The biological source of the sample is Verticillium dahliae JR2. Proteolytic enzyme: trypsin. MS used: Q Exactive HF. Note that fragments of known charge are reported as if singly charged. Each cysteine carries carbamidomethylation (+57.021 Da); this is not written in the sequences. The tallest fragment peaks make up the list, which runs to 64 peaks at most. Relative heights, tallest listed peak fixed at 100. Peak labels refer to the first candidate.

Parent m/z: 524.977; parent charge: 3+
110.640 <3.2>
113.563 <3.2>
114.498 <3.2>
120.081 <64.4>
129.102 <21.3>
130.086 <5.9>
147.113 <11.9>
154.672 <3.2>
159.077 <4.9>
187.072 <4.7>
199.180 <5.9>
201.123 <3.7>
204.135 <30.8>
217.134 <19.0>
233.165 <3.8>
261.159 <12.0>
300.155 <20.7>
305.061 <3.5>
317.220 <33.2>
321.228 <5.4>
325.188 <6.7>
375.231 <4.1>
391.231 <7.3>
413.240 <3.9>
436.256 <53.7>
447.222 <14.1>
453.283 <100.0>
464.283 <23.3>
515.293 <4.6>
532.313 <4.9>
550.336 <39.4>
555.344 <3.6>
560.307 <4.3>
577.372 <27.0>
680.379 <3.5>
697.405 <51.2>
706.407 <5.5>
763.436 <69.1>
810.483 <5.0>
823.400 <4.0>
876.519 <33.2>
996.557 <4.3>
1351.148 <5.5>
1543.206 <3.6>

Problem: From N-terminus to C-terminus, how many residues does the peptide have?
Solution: The peptide is 14 residues long.

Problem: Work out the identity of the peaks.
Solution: y1 +K 147.113, y2 +G 204.135, y3 +L 317.220, y4 +F 464.283, y5 +L 577.372, y7 +GE 763.436, y8 +L 876.519, b4 453.283, b5 +P 550.336, b6 +F 697.405, b7 +L 810.483, b9 +GE 996.557, y1-18 129.102, y1-17 130.086, b3-18 321.228, b4-17 436.256, b6-17 680.379, internal GE-28 159.077, internal GE 187.072, internal FL-28 233.165, internal FL 261.159, internal LGE 300.155, internal PLN 325.188, internal LGEL 413.240, internal FLGE 447.222, immonium F 120.081

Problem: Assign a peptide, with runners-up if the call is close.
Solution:
#1 KPLNPFLGELFLGK (prob. 99%)

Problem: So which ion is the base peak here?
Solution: The ion observed at m/z 453.283 is b4. It represents the first 4 residues (KPLN), charge 1+.

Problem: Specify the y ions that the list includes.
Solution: y1, y2, y3, y4, y5, y7 and y8.